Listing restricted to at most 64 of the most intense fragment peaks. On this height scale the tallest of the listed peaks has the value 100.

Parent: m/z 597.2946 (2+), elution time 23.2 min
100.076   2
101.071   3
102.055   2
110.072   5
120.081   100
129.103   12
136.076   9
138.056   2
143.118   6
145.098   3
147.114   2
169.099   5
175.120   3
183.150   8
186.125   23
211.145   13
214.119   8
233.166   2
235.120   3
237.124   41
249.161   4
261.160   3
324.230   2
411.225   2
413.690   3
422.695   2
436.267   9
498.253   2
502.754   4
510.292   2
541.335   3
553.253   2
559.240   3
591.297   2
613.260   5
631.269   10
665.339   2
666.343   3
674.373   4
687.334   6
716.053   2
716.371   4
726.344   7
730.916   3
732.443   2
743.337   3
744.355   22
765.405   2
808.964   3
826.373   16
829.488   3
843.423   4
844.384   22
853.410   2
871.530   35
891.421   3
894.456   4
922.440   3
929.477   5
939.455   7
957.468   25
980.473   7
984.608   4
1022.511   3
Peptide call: NVGKGGDDTLFA
Confidence: 50%
Could also be: -
Precursor neutral mass: 1192.575 Da
Fragment annotation:
m/z 120.081: immonium F
m/z 186.125: a2
m/z 214.119: b2
m/z 233.166: LF-CO internal
m/z 237.124: y2
m/z 261.160: LF internal
m/z 413.690: b9-H2O++
m/z 422.695: b9++
m/z 743.337: b8
m/z 826.373: b9-H2O
m/z 844.384: b9
m/z 929.477: a10
m/z 939.455: b10-H2O
m/z 957.468: b10
m/z 980.473: y10

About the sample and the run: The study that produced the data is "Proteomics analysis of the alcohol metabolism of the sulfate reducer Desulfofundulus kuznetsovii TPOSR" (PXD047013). The analysed material came from Desulfofundulus sp. TPOSR. Protease for the digest: trypsin. Fragmentation was carried out by HCD, with Orbitrap Exploris 480 as the instrument.